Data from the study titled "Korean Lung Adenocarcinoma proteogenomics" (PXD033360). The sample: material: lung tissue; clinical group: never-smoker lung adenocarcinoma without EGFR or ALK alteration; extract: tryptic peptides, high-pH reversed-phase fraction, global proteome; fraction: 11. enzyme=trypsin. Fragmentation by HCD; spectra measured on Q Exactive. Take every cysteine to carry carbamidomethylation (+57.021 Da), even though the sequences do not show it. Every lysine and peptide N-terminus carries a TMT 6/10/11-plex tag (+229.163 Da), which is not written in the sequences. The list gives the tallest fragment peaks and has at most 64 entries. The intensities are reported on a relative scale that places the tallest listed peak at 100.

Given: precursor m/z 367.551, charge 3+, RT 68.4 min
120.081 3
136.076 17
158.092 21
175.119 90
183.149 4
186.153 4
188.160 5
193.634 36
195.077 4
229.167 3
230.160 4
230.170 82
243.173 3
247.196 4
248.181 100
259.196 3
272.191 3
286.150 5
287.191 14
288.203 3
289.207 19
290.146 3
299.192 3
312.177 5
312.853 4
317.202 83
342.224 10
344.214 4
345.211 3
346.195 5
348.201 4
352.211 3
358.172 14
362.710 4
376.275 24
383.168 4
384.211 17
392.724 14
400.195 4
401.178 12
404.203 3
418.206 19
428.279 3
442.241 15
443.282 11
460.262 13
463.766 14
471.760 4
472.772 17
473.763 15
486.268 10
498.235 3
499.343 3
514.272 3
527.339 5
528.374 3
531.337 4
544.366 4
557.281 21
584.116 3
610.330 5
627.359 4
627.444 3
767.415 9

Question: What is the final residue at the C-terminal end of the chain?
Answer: Arginine, i.e. R.

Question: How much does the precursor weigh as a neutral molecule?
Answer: Subtract 1.00728 from the m/z and multiply the result by 3: 1099.631 Da.

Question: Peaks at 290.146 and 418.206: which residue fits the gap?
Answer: The gap amounts to 128.060; the matching residue is glutamine (Q) at residue mass 128.059.

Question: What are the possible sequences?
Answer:
1. SPIRQDR - fairly confident

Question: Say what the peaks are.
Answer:
ion	m/z
y1	175.119
y2	290.146
y3	418.206
y6++	392.724
b1	317.202
b3	527.339
b4++	342.224
b6++	463.766
y1-NH3	158.092
y3-H2O	400.195
y3-NH3	401.178
y4-NH3	557.281
y6-NH3	767.415
y6-NH3++	384.211
a1	289.207
a3	499.343
internal-PIRQD	610.330
whole tag	230.170

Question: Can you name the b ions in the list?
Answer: b1, b3, b4 and b6.